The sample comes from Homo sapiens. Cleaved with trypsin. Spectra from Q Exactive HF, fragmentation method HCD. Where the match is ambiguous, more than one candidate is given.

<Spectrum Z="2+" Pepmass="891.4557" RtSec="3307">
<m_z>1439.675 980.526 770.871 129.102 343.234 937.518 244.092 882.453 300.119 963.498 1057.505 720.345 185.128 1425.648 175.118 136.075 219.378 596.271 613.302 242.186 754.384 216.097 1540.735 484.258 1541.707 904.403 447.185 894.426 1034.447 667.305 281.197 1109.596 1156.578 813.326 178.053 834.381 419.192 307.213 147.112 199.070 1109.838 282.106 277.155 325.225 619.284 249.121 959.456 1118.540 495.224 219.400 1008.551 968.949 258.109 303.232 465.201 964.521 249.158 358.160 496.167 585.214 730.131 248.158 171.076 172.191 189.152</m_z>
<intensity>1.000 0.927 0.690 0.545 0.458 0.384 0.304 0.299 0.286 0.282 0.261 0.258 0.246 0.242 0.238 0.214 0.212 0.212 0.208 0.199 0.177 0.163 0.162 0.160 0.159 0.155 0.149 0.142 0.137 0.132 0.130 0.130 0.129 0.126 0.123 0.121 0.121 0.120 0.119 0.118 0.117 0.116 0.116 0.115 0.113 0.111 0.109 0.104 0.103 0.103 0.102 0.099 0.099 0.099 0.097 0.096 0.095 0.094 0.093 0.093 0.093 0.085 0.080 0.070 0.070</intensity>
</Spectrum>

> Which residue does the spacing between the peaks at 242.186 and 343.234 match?
The gap comes to 101.048. The residue that fits is threonine (T), residue mass 101.048.

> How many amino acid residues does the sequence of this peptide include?
Its length is 16 residues.

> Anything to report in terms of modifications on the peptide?
Yes, the peptide bears carbamidomethylation on C13.

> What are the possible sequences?
KLTPGEVYNLATC[Carbamidomethyl]STK
Confidence: almost certain
Competing matches: none

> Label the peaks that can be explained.
- 1439.675: y13
- 770.871: y14^2
- 129.102: y1-H2O
- 343.234: b3
- 882.453: prec-H2O^2
- 1057.505: y9
- 720.345: y13^2
- 136.075: immonium Y
- 596.271: y5
- 242.186: b2
- 1540.735: y14
- 894.426: y8
- 667.305: y6
- 1156.578: y10
- 147.112: y1
- 325.225: b3-H2O
- 495.224: y4
- 248.158: y2

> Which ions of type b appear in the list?
b2 and b3.

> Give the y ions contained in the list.
y1, y2, y4, y5, y6, y8, y9, y10, y13 and y14.

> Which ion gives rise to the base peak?
m/z 1439.675 is identified as y13, representing the last 13 residues (PGEVYNLATCSTK), charge 1+.

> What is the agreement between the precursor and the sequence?
The m/z calculates to 891.4587, so the error is -3.4 ppm.